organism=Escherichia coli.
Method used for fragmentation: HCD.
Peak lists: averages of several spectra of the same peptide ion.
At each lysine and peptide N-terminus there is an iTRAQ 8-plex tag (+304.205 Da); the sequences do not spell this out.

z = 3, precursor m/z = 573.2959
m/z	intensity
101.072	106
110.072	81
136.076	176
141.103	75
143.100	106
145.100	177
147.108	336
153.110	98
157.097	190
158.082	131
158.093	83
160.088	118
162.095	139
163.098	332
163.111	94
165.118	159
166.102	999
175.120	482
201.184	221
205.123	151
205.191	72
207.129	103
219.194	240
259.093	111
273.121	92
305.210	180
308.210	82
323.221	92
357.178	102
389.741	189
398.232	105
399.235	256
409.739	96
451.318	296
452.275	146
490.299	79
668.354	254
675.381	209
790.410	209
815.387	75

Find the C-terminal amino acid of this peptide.
Arginine, written R.

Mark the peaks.
175.12 -> y1 | 490.30 -> y4 | 675.38 -> y6 | 790.41 -> y7 | 452.28 -> b1 | 668.35 -> b3 | 815.39 -> b4 | 158.09 -> y1-NH3 | 101.07 -> immonium Q | 305.21 -> tag ion

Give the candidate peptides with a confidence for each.
FTDM[Oxidation]IDGQTITR
Match probability: 99%

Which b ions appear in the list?
b1, b3 and b4.

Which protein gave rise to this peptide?
DNA-directed RNA polymerase subunit beta' (rpoC, P0A8T7), residues 1037 to 1048.

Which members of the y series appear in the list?
y1, y4, y6 and y7.